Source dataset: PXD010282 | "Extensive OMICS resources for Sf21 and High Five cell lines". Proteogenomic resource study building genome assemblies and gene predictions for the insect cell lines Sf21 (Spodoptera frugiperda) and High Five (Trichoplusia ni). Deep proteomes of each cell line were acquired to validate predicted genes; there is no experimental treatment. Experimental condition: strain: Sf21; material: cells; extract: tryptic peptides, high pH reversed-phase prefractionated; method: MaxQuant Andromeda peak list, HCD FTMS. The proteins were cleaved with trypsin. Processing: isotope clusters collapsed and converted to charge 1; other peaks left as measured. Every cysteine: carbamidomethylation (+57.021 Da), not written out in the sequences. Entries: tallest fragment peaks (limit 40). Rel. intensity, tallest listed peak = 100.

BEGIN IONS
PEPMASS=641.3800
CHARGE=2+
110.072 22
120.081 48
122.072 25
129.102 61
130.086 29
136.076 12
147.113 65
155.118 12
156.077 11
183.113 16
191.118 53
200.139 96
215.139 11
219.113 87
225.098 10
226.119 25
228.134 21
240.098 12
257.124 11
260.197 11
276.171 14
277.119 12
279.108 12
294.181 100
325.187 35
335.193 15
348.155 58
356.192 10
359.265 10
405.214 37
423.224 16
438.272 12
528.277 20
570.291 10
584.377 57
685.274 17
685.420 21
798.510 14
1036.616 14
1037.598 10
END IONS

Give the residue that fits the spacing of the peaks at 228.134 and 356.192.
The residue mass of glutamine (Q) is 128.059, which matches the gap of 128.058.

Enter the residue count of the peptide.
11 residues long.

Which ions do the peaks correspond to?
mz,ion
129.102,y1-18
130.086,y1-17
147.113,y1
200.139,a2
228.134,b2
260.197,y2
325.187,internal-PQV
356.192,b3
359.265,y3
438.272,internal-PQVI
584.377,y5
685.420,y6
798.510,y7
1036.616,y9-18
1037.598,y9-17

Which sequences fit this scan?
{"NIQQLTPQVIK": "99%"}